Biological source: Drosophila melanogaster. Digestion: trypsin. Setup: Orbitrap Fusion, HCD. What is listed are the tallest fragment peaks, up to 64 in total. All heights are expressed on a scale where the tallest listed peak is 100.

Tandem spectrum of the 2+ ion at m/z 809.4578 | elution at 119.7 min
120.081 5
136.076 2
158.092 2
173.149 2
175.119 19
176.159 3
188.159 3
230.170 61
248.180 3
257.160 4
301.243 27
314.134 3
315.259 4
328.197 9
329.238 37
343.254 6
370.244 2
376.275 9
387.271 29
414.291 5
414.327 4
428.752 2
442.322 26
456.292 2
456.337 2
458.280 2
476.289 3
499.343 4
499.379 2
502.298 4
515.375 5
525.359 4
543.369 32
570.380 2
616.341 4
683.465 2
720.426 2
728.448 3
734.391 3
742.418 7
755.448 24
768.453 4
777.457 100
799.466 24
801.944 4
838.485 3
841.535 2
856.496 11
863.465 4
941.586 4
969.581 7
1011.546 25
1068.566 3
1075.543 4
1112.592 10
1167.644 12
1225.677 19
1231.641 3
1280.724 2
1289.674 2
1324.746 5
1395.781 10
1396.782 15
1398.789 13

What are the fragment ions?
158.092 (y1-NH3), 175.119 (y1), 230.170 (whole tag), 257.160 (y2-NH3), 301.243 (a1), 314.134 (TPD internal), 329.238 (b1), 370.244 (y3-NH3), 387.271 (y3), 414.327 (a2), 442.322 (b2), 502.298 (y4), 515.375 (a3), 525.359 (b3-H2O), 543.369 (b3), 755.448 (b5), 777.457 (prec-CH4SO(2+)), 799.466 (y7-CH4SO), 838.485 (b6-H2O), 856.496 (b6), 863.465 (y7), 941.586 (a7), 969.581 (b7), 1011.546 (y9-CH4SO), 1075.543 (y9), 1112.592 (y10-CH4SO), 1167.644 (b9-CH4SO), 1225.677 (y11-CH4SO), 1231.641 (b9), 1280.724 (b10-CH4SO), 1289.674 (y11)

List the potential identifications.
(tmt)-VLTPDTLM(ox)DLVR
Confidence: 99%
Competing matches: n/a

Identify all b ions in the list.
b1, b2, b3, b5, b6, b7 and b9.